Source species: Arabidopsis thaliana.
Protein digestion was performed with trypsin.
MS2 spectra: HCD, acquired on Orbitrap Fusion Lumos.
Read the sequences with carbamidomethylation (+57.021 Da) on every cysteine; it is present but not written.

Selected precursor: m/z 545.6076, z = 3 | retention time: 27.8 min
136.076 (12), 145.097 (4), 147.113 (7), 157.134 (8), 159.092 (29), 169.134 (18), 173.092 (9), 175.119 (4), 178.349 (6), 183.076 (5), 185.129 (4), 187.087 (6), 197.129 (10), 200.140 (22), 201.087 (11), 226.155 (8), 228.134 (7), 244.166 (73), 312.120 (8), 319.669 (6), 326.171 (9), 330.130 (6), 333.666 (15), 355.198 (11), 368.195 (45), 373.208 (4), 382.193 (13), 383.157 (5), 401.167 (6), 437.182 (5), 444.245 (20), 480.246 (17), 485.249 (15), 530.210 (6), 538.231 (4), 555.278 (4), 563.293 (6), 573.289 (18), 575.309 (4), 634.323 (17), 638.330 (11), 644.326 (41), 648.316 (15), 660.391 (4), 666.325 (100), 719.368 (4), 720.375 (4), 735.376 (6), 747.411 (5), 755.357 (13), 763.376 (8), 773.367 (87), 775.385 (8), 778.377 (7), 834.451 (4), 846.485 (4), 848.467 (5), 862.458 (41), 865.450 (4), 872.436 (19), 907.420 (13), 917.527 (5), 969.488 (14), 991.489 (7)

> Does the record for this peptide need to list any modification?
No, nothing to report.

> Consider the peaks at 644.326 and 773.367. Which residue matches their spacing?
They sit 129.041 apart, and that matches glutamate (E) (residue mass 129.043).

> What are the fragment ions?
147.113,y1
244.166,y2
373.208,y3
444.245,y4
573.289,y5
644.326,y6
773.367,y7
872.436,y8
969.488,y9
485.249,y9++
480.246,b4
666.325,b5
333.666,b5++
763.376,b6
382.193,b6++
991.489,b8
226.155,y2-H2O
355.198,y3-H2O
555.278,y5-H2O
755.357,y7-H2O
648.316,b5-H2O
638.330,a5
169.134,PV-CO internal
173.092,EA-CO internal
183.076,EA-H2O internal
197.129,PV internal
201.087,EA internal
312.120,EAE-H2O internal
326.171,PVE internal
330.130,EAE internal
401.167,EAEA internal
437.182,SYW internal
538.231,TSYW internal
136.076,immonium Y

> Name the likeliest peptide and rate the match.
KTSYWPVEAEAEPK 0.99

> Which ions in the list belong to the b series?
b4, b5, b6 and b8.

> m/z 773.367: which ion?
Peak at m/z 773.367, assigned y7: the last 7 residues (EAEAEPK), charge 1+.

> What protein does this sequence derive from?
Copper transport protein CCH (CCH, O82089), residues 63 to 76; it is shared, with other genes numbering 1.

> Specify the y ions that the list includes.
y1, y2, y3, y4, y5, y6, y7, y8 and y9.